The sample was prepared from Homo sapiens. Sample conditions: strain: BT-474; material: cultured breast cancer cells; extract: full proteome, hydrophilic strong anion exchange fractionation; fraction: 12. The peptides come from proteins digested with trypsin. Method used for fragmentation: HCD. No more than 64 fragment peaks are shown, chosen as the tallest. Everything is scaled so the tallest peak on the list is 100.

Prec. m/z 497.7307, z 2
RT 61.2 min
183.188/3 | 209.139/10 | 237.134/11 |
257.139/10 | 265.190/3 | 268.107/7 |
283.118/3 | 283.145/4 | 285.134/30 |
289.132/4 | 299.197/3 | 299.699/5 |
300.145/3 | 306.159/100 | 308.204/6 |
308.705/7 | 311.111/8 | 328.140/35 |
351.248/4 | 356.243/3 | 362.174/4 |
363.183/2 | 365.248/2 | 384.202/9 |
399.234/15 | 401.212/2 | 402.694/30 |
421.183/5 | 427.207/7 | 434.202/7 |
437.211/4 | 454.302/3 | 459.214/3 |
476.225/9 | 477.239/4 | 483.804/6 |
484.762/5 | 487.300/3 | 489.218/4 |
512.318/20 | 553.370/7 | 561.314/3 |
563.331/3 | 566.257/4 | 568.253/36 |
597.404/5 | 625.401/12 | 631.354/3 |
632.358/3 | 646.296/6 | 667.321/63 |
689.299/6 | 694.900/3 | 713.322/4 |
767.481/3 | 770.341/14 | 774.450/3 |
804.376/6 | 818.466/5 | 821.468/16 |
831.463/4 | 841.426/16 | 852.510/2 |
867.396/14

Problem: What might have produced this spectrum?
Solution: {"[Carbamyl]-FHVFDMR": 0.99}

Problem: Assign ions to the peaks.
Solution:
- y2, 306.16
- y5, 667.32
- y4, 568.25
- b2, 328.14
- y6²⁺, 402.69
- int HV, 237.13
- int HV-CO, 209.14
- int HVF, 384.20
- b3, 427.21
- b5, 689.30
- y6, 804.38
- y3, 421.18
- y2-NH3, 289.13
- parent-NH3²⁺, 489.22
- a2, 300.15